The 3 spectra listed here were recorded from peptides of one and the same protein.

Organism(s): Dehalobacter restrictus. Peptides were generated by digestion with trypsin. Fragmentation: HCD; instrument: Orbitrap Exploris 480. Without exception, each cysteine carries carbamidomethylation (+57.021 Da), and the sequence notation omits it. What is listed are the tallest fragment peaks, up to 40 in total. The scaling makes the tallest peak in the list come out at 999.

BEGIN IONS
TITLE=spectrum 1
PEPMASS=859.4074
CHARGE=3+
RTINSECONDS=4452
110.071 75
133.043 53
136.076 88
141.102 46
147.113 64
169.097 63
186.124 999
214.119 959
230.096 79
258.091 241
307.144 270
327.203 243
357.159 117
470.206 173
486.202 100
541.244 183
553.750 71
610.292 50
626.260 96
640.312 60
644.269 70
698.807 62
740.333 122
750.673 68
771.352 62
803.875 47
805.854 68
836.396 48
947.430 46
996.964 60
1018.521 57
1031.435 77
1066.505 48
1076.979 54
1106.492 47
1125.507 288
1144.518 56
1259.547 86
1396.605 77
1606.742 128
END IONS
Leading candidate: NVIPCVEGTPIHDIMEMVAYCK 0.99
Peaks accounted for:
110.071  imm H
133.043  imm C(cam)
136.076  imm Y
147.113  y1
186.124  a2
214.119  b2
230.096  internal PC-CO
258.091  internal PC
307.144  y2
327.203  b3
357.159  internal PCV
470.206  y3
486.202  internal PCVE
541.244  y4
640.312  y5
644.269  internal PCVEGT
698.807  y11++
750.673  y19+++
771.352  y6
803.875  y13++
947.430  y16++
996.964  y17++
1031.435  y8
1076.979  y18++
1125.507  y19++
1144.518  y9
1259.547  y10
1396.605  y11
1606.742  y13

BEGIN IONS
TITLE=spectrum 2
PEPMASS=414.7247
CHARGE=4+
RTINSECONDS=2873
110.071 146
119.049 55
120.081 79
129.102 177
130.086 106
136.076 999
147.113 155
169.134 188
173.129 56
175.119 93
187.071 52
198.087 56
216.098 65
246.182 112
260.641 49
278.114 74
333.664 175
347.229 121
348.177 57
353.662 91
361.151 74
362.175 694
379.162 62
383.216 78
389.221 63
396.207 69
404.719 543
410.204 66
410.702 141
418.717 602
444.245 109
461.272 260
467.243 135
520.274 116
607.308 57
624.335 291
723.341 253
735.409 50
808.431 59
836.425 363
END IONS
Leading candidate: KGDEVHGIPVYNTVK 0.99
Peaks accounted for:
110.071  imm H
129.102  y1-H2O
130.086  y1-NH3
136.076  imm Y
147.113  y1
198.087  internal NT-H2O
216.098  internal NT
246.182  y2
278.114  internal YN
333.664  b6++
347.229  y3
353.662  b7-NH3++
361.151  internal YNT-H2O
362.175  b7++
379.162  internal YNT
410.204  b8-NH3++
418.717  b8++
444.245  y4-NH3
461.272  y4
467.243  b9++
607.308  y5-NH3
624.335  y5
723.341  b7
808.431  a8
836.425  b8

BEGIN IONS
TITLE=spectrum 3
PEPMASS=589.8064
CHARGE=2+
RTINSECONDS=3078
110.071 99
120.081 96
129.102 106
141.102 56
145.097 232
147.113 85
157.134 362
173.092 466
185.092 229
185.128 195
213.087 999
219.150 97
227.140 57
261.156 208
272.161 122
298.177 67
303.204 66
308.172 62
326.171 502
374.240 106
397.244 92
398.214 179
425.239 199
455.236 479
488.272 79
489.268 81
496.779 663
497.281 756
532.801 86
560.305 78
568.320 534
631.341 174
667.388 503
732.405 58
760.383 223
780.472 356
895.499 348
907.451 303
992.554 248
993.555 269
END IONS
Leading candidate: TAVFEAADAGVK 0.99
Peaks accounted for:
120.081  imm F
129.102  y1-H2O
145.097  a2
147.113  y1
173.092  b2
272.161  b3
303.204  y3
374.240  y4
489.268  y5
560.305  y6
631.341  y7
760.383  y8
907.451  y9
Looks chimeric with: LAPDIVLGHNK, 2+, precursor 588.84. Ions: b2 185.128, y2 261.156, y3 398.214, y4 455.236, y5 568.320, y6 667.388, y7 780.472, y8 895.499, y9 992.554

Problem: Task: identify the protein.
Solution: Succinate--CoA ligase subunit alpha (GQ588_06380, A0A857DI40).

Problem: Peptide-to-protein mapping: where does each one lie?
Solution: KGDEVHGIPVYNTVK (44-58), TAVFEAADAGVK (81-92), NVIPCVEGTPIHDIMEMVAYCK (93-114).

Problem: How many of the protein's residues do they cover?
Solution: The covered part amounts to 49 of 298 residues (16%).